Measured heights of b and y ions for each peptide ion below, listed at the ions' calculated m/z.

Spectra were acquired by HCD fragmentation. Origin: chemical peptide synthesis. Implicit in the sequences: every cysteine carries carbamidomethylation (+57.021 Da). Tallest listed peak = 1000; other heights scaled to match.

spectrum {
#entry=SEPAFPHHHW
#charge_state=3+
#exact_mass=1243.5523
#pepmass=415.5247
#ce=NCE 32
# m/z	Rel. Int.	label
205.097	323	y1
217.082	743	b2
308.641	238	y4^2
342.156	874	y2
357.167	541	y5^2
430.701	105	y6^2
466.220	72	y7^2
479.215	612	y3
514.746	105	y8^2
616.274	283	y4
713.327	1000	y5
860.395	187	y6
931.432	149	y7
}

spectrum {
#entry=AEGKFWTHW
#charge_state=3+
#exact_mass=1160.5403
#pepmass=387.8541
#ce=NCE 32
# m/z	Rel. Int.	label
201.087	111	b2
205.097	261	y1
258.108	111	b3
342.156	1000	y2
443.204	457	y3
452.727	74	y6^2
533.272	36	b5
629.283	259	y4
776.352	425	y5
}

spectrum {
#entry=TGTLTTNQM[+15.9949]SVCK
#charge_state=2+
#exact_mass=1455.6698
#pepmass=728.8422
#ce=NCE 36
# m/z	Rel. Int.	label
147.113	214	y1
159.076	555	b2
260.124	806	b3
307.143	1000	y2
406.212	129	y3
493.244	385	y4
768.338	142	y6
882.381	206	y7
983.428	168	y8
1084.476	354	y9
}

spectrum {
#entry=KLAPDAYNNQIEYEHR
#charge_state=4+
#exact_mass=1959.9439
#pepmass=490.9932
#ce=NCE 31
# m/z	Rel. Int.	label
175.119	231	y1
242.186	31	b2
302.646	77	y4^2
312.178	409	y2
313.223	436	b3
410.276	22	b4
423.709	106	y6^2
441.220	234	y3
487.738	34	y7^2
494.248	25	b9^2
525.303	648	b5
544.760	130	y8^2
550.250	87	y13^3
596.340	1000	b6
601.781	304	y9^2
604.284	481	y4
683.313	79	y10^2
733.326	858	y5
759.404	152	b7
846.410	442	y6
873.446	24	b8
974.469	97	y7
}

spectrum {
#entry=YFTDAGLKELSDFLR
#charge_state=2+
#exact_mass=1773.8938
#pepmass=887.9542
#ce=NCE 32
# m/z	Rel. Int.	label
175.119	363	y1
288.203	49	y2
311.139	477	b2
412.187	85	b3
435.271	535	y3
504.280	96	y8^2
527.214	105	b4
550.298	92	y4
589.332	82	y10^2
598.251	61	b5
624.851	425	y11^2
637.330	292	y5
655.272	79	b6
682.364	198	y12^2
732.888	688	y13^2
750.414	385	y6
768.356	86	b7
806.422	272	y14^2
879.457	1000	y7
896.451	48	b8
1007.552	731	y8
1025.494	57	b9
1120.636	209	y9
1138.578	59	b10
1177.658	612	y10
1248.695	299	y11
1340.637	111	b12
1363.722	233	y12
1464.769	257	y13
}

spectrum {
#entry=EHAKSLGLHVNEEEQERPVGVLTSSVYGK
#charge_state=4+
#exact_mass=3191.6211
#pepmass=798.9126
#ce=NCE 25
# m/z	Rel. Int.	label
147.113	172	y1
204.134	479	y2
267.109	733	b2
338.146	312	b3
367.198	478	y3
487.264	469	b9^2
536.799	373	b10^2
593.820	158	b11^2
658.341	150	b12^2
722.863	135	b13^2
741.378	138	y7
780.396	175	b21^3
786.396	455	y21^3
810.441	137	y15^2
818.091	114	b22^3
836.462	110	b8
909.795	395	b25^3
909.803	395	y25^3
939.484	251	y17^2
952.501	355	y26^3
976.180	750	y27^3
1004.005	224	y18^2
1042.511	109	b18^2
1061.027	1000	y19^2
1110.561	453	y20^2
1179.090	112	y21^2
}

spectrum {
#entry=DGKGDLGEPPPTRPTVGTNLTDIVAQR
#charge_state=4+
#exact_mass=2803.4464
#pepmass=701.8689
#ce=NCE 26
# m/z	Rel. Int.	label
175.119	120	y1
293.687	31	y5^2
301.151	23	b3
303.178	116	y2
351.201	17	y6^2
358.172	36	b4
374.215	427	y3
386.677	49	b8^2
401.725	31	y7^2
435.204	129	b9^2
473.199	68	b5
473.283	642	y4
483.730	31	b10^2
515.288	19	y9^2
586.283	122	b6
586.367	362	y5
643.305	101	b7
646.025	83	y18^3
660.831	21	b13^2
668.345	117	b20^3
678.376	611	y19^3
701.394	1000	y6
702.027	361	b21^3
772.347	872	b8
778.064	21	b23^3
802.442	666	y7
809.415	109	b16^2
837.926	74	b17^2
869.400	61	b9
888.450	173	b18^2
915.526	38	y8
920.008	229	y17^2
945.471	683	b19^2
968.534	232	y18^2
1002.013	134	b20^2
1017.061	89	y19^2
1052.537	50	b21^2
1110.051	210	b22^2
1166.593	40	b23^2
}

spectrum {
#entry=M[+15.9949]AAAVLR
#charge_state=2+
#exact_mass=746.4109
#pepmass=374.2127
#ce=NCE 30
# m/z	Rel. Int.	label
175.119	493	y1
219.080	264	b2
288.203	385	y2
290.117	129	b3
361.154	11	b4
387.271	303	y3
458.309	679	y4
529.346	1000	y5
600.383	452	y6
}

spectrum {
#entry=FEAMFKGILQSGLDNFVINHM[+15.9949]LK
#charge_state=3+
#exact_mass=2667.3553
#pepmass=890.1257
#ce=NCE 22
# m/z	Rel. Int.	label
147.113	313	y1
277.118	269	b2
348.155	517	b3
544.291	357	y4
566.303	539	y9^2
658.334	734	y5
708.869	407	y12^2
769.390	387	b14^2
816.414	379	y14^2
826.411	453	b15^2
870.487	727	y7
872.956	727	y15^2
899.945	603	b16^2
924.465	370	b8
958.009	1000	y17^2
1022.056	450	y18^2
1165.607	799	b10
1261.632	377	b22^2
}

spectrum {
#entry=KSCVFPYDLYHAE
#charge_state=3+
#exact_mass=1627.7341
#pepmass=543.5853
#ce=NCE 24
# m/z	Rel. Int.	label
148.060	39	y1
216.134	8	b2
219.098	14	y2
238.120	13	b4^2
311.655	129	b5^2
316.656	39	y5^2
356.156	124	y3
360.181	196	b6^2
374.169	21	y6^2
441.713	6	b7^2
475.233	489	b4
499.226	21	b8^2
504.227	561	y8^2
519.220	231	y4
555.768	8	b9^2
577.761	54	y9^2
622.302	1000	b5
632.304	187	y5
705.829	31	b11^2
719.354	41	b6
741.348	25	b12^2
747.331	581	y6
882.418	43	b7
910.394	197	y7
997.445	122	b8
1007.447	296	y8
1110.529	3	b9
1154.515	4	y9
}

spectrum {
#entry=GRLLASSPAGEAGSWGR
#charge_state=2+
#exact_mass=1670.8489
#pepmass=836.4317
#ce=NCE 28
# m/z	Rel. Int.	label
175.119	484	y1
214.130	306	b2
327.214	130	b3
562.273	123	y5
584.309	108	b13^2
598.367	187	b6
633.310	802	y6
685.399	408	b7
853.489	154	b9
987.464	1000	y10
1039.553	624	b11
1074.496	448	y11
1110.590	158	b12
1161.528	606	y12
1232.565	650	y13
1254.644	323	b14
1345.650	272	y14
1458.734	388	y15
1497.745	202	b16
}

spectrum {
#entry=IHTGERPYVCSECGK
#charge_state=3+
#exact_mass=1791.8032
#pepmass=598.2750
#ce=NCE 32
# m/z	Rel. Int.	label
147.113	38	y1
204.134	78	y2
251.150	403	b2
347.685	3	b6^2
352.198	36	b3
364.165	110	y3
370.639	2	y6^2
477.743	2	b8^2
493.208	15	y4
527.277	4	b9^2
538.262	2	b5
550.231	9	y9^2
580.240	35	y5
607.293	4	b10^2
628.282	25	y10^2
650.809	9	b11^2
692.803	12	y11^2
715.330	8	b12^2
721.314	239	y12^2
740.270	54	y6
771.837	1000	y13^2
823.856	9	b14^2
839.339	18	y7
840.367	64	y14^2
954.479	3	b8
1002.402	3	y8
1053.548	4	b9
1099.455	33	y9
}